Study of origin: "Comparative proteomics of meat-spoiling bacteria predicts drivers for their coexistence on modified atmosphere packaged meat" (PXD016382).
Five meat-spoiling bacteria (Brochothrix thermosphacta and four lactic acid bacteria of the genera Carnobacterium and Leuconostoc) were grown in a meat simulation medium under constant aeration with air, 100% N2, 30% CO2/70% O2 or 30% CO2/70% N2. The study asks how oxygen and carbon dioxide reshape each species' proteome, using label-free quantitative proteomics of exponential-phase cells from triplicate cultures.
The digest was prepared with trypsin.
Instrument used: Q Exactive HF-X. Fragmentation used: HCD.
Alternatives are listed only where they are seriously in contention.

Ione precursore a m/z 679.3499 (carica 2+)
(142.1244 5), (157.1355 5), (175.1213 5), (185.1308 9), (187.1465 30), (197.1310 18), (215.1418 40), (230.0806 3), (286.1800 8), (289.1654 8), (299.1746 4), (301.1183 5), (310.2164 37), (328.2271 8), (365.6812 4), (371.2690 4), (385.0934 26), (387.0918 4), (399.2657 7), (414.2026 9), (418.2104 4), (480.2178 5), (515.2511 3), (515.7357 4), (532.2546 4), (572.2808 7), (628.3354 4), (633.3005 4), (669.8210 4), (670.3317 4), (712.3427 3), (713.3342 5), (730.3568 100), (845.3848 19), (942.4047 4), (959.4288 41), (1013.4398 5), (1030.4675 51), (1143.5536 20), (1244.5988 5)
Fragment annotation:
- internal-IA-CO, 157.14
- y1, 175.12
- internal-IA, 185.13
- a2, 187.15
- b2-H2O, 197.13
- b2, 215.14
- internal-ND, 230.08
- internal-TIA, 286.18
- y2, 289.17
- internal-IAN, 299.17
- internal-AND, 301.12
- b3-H2O, 310.22
- b3, 328.23
- y6(2+), 365.68
- a4, 371.27
- b4, 399.27
- internal-IAND, 414.20
- y3, 418.21
- y8(2+), 480.22
- y9(2+), 515.74
- y4, 532.25
- y10(2+), 572.28
- b6, 628.34
- y5, 633.30
- y6-H2O, 712.34
- y6-NH3, 713.33
- y6, 730.36
- y7, 845.38
- y8-NH3, 942.40
- y8, 959.43
- y9-NH3, 1013.44
- y9, 1030.47
- y10, 1143.55
- y11, 1244.60
Suggested sequence: ITIANDPTNENR (prob. 99%)
Mods: none | Calculated monoisotopic mass: 1356.6634 Da | Mass error: +16.1 ppm | Backbone bonds with an ion: 11 of 11 | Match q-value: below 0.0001 | Neutral mass: 1356.685 Da | Order not shown by the fragments: none